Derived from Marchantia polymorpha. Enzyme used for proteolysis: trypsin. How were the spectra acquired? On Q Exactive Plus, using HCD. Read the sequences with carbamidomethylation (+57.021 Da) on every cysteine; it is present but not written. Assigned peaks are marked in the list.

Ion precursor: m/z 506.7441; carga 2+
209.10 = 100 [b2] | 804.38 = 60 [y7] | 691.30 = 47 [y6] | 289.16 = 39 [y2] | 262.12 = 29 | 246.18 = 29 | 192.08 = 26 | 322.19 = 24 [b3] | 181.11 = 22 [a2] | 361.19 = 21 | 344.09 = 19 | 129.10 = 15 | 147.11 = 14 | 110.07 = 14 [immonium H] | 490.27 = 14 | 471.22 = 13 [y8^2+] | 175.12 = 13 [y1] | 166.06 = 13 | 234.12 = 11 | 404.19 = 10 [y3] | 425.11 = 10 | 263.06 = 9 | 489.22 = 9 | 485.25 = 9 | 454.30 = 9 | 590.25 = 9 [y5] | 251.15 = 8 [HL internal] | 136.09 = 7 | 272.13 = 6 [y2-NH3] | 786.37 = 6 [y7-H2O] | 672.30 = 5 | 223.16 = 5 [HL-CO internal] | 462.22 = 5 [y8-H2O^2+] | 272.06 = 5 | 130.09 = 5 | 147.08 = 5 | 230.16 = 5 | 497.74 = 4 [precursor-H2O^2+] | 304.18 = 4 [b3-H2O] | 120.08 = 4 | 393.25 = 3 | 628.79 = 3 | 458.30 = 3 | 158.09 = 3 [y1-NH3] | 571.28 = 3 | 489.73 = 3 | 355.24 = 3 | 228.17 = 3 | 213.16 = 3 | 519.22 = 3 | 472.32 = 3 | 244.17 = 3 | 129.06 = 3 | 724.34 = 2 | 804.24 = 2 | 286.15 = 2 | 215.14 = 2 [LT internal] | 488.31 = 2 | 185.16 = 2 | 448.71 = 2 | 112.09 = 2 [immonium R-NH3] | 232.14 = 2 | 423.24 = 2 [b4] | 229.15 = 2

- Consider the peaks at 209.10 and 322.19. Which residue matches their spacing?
  The separation is 113.09, consistent with leucine or isoleucine (L/I) at residue mass 113.08.

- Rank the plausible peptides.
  {"AHLTADDNR": "99%"}

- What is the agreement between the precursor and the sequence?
  Compared with the calculated m/z (506.7440), the error amounts to +0.3 ppm.

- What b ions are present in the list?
  b2, b3 and b4.

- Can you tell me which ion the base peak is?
  For m/z 209.10, the assignment is b2: the first 2 residues (AH), charge 1+.

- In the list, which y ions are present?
  y1, y2, y3, y5, y6, y7 and y8.